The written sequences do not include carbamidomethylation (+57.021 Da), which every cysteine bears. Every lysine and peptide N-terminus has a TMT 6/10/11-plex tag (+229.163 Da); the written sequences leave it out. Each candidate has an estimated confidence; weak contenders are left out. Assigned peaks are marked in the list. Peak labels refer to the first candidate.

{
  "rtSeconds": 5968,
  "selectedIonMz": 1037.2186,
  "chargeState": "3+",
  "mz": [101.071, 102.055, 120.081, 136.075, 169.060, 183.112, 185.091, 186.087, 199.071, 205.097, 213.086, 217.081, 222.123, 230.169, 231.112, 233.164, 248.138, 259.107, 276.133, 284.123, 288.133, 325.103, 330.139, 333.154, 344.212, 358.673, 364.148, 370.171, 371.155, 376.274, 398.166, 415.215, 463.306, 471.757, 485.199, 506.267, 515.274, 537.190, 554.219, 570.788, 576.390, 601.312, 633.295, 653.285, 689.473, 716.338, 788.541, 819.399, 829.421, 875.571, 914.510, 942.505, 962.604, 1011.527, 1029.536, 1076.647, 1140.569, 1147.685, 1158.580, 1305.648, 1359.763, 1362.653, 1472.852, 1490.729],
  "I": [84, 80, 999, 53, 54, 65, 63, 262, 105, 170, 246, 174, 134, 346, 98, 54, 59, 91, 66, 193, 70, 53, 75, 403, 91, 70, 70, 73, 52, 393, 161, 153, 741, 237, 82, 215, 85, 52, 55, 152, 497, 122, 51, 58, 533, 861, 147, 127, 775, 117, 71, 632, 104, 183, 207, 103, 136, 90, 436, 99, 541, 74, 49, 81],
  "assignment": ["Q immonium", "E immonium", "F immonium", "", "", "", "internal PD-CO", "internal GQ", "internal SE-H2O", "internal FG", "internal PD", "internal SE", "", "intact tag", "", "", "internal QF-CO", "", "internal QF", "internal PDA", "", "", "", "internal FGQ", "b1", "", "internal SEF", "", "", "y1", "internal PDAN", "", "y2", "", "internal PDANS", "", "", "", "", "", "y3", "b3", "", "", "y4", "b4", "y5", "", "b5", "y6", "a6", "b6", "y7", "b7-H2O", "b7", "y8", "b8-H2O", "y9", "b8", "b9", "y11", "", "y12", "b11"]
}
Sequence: NQEDLLSEFGQFLPDANSSVLLSK
P(correct): 99%
Lower-ranked matches: none close
Modified residues: only the fixed ones | Formula: C133[13C]8H223N31[15N]2O45 | Calculated monoisotopic mass: 3108.6385 Da | Explained intensity: 83% | Bond coverage: 20 of 23 | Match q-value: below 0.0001 | Protein: Paired amphipathic helix protein Sin3a (Sin3a, Q60520) | Taxon: Mus musculus | Neutral mass: 3108.634 Da | Residues the ladder does not order: Q2-E3, G10-Q11, P14-D15

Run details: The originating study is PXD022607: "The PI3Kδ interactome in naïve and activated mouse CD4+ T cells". Organism(s): Mus musculus. The sample: material: CD4+ T cell blasts; extract: streptavidin affinity purification; mixed: p110δ-AviTag vs control pull-down, unstimulated vs TCR-stimulated. Proteolysis was carried out with trypsin. The peptide ions were fragmented by HCD; the mass spectrometer was Q Exactive Plus.